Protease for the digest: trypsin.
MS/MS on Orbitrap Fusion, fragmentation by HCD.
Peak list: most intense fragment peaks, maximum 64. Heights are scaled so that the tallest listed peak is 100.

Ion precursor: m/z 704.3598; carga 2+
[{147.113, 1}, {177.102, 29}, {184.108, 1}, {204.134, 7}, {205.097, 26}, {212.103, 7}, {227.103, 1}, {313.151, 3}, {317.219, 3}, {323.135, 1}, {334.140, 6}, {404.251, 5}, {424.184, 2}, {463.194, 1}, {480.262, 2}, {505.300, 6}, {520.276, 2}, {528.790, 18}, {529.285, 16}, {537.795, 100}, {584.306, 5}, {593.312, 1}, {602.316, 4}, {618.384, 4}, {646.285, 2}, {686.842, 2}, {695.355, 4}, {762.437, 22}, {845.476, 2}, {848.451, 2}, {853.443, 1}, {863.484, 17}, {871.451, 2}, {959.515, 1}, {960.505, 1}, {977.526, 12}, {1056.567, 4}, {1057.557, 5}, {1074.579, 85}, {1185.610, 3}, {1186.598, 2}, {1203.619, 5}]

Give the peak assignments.
147.113,y1
177.102,a2
184.108,internal PN-28
204.134,y2
205.097,b2
212.103,internal PN
227.103,internal EP
313.151,internal PNT
317.219,y3
334.140,b3
404.251,y4
480.262,y10-18^2
505.300,y5
528.790,y11-18^2
529.285,y11-17^2
537.795,y11^2
593.312,y12-18^2
602.316,y12^2
618.384,y6
646.285,b6
695.355,parent-18^2
762.437,y8
845.476,y9-18
863.484,y9
959.515,y10-18
960.505,y10-17
977.526,y10
1056.567,y11-18
1057.557,y11-17
1074.579,y11
1185.610,y12-18
1186.598,y12-17
1203.619,y12

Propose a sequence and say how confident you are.
GFEPNTGSLTSLGK - 99%

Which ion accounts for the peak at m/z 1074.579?
At m/z 1074.579: y11, corresponding to the last 11 residues (PNTGSLTSLGK), charge 1+.

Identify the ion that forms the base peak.
The peak at m/z 537.795 is y11^2: the last 11 residues (PNTGSLTSLGK), charge 2+.

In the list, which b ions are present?
b2, b3 and b6.